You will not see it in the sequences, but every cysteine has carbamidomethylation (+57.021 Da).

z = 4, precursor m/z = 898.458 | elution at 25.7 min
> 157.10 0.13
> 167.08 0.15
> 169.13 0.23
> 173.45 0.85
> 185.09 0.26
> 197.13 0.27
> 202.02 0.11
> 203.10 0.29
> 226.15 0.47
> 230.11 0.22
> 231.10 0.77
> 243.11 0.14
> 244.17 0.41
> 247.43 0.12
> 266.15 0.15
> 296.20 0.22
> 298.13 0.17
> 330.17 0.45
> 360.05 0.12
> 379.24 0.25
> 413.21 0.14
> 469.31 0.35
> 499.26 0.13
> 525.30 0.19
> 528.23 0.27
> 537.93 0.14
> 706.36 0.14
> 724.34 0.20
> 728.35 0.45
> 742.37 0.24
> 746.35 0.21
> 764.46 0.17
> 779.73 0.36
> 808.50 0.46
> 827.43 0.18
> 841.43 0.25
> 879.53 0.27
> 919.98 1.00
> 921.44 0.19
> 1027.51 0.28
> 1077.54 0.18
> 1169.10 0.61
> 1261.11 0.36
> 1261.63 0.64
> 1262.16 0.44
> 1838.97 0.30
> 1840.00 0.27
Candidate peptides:
- TEVSEPVVTQPSPSVSQPSSSQSEEKAPELPKPK | 90%
Mods: none; Elemental formula: C154H252N40O58; Calculated monoisotopic mass: 3589.7999 Da; Intensity explained: 59%; Cleavages seen: 11 of 33; Protein: AN1-type zinc finger protein 5 (Zfand5, O88878); Precursor neutral mass: 3589.803 Da; Stretches of unproven order: T1-E2, S4-V7, T9-S12, P13-V15, S16-Q17, P18-K26, P28-L30, P31-K32, P33-K34
Explained peaks:
* 244.17 = y2 +PK
* 469.31 = y4 +PK
* 808.50 = y7 +PEL
* 879.53 = y8 +A
* 1838.97 = y17
* 919.98 = y17++
* 1027.51 = y19++ +SQ
* 1169.10 = y22++ +PSV
* 779.73 = y22+++
* 231.10 = b2 +TE
* 330.17 = b3 +V
* 742.37 = b7
* 841.43 = b8 +V
* 226.15 = y2-H2O
* 528.23 = b5-H2O
* 724.34 = b7-H2O
* 203.10 = a2
* 157.10 = int. PS-CO
* 185.09 = int. PS
* 197.13 = int. PV
* 230.11 = int. TQ
* 296.20 = int. PVV
* 413.21 = int. VSEP
* 525.30 = int. PVVTQ

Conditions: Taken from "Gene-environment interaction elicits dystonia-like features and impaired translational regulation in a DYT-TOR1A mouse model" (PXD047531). The sample is from Mus musculus. Recorded for this sample: material: cerebral cortex; treatment: naive (no nerve injury); fraction: 5. Proteolysis was carried out with trypsin. Run on Orbitrap Fusion, fragmented with HCD.